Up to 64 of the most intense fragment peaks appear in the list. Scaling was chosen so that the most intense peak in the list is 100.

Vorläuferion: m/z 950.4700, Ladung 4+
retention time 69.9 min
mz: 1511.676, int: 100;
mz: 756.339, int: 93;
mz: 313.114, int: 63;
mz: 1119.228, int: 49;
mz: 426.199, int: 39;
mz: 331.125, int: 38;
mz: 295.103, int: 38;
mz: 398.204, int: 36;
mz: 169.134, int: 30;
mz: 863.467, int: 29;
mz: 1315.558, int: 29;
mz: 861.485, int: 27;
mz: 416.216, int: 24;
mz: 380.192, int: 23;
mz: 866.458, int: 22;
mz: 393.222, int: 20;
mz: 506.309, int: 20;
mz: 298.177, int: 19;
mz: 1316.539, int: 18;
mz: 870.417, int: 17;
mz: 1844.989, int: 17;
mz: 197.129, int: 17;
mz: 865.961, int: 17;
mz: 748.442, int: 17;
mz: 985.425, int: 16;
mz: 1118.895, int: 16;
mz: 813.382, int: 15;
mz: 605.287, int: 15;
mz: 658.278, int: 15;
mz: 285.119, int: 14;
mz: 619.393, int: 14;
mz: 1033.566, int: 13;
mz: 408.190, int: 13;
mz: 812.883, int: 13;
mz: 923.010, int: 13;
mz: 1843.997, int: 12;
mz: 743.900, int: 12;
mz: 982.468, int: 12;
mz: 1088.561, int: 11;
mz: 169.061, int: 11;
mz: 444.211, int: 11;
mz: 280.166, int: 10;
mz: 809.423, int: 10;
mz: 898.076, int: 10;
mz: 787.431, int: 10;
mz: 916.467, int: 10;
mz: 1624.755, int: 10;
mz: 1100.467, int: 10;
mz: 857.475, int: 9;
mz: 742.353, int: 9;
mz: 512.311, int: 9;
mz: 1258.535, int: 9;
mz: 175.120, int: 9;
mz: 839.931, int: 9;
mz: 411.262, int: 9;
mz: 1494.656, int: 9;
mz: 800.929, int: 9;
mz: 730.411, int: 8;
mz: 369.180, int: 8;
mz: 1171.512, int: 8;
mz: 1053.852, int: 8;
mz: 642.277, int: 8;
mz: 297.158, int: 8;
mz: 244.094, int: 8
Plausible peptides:
- EGGSIPVTLTFQEATGKN(deam)VMLLPVGSADDGAHSQNEK	0.35
- EGGSIPVTLTFQEATGKNVMLLPVGSADDGAHSQNEK selected as M+1	0.30
- EGGSIPVTLTFQ(deam)EATGKNVMLLPVGSADDGAHSQNEK	0.25
Protein match: Cytosolic non-specific dipeptidase (CNDP2, Q96KP4) | Location: 414-450 | Neutral mass: 3797.851 Da
Annotation for the leading candidate: 1511.676 y15; 756.339 y15^2; 313.114 b4-18; 1119.228 y32^3; 426.199 b5-18; 331.125 b4; 169.134 int PV-28; 1315.558 y13; 416.216 a5; 298.177 int SIP; 870.417 y8; 197.129 int PV; 985.425 y9; 813.382 y7; 605.287 y5; 658.278 y13^2; 812.883 y16^2; 982.468 y28^3; 169.061 b2-18; 444.211 b5; 280.166 int SIP-18; 916.467 b18^2; 1624.755 y16; 1100.467 y10; 742.353 y6; 512.311 int PVTLT; 1258.535 y12; 411.262 int IPVT; 1494.656 y15-17; 1171.512 y11; 1053.852 y30^3; 244.094 b3

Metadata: The biological source of the sample is Homo sapiens. Protease: trypsin. The peptide ions were fragmented by HCD.